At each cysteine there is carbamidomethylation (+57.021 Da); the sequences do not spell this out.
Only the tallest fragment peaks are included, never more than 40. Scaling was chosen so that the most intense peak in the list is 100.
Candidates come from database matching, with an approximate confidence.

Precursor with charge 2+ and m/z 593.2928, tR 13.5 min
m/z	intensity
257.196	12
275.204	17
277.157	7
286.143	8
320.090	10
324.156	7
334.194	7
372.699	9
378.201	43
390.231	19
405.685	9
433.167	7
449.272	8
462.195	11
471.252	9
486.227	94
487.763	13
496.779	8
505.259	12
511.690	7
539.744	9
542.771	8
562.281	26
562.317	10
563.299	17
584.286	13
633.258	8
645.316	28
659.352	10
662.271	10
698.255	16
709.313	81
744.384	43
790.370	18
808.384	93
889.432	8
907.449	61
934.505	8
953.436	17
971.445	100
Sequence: TLYVM[Oxidation]GDDKK
Confidence in the match: confident
Modified residues: oxidation on M5
Molecular formula: C51H84N12O18S
Theoretical neutral mass: 1184.5747 Da
Neutral mass: 1184.571 Da
Residues whose order the peaks leave open: none
Fragment assignments:
971.445,y8
486.227,y8(2+)
808.384,y7
709.313,y6
907.449,y8-64
378.201,b3
744.384,y7-64
645.316,y6-64
562.281,y5
390.231,y3
790.370,y7-18
953.436,y8-18
275.204,y2
584.286,parent-18(2+)
505.259,y4
257.196,y2-18
320.090,internal M[Oxidation]GD
542.771,y9(2+)

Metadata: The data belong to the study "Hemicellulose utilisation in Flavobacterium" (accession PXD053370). Sample source (organism): Flavobacterium sp. F52. Sample details: material: whole cells; medium: minimal A medium with glucose. The peptides result from digestion with trypsin. Data acquired on Orbitrap Fusion.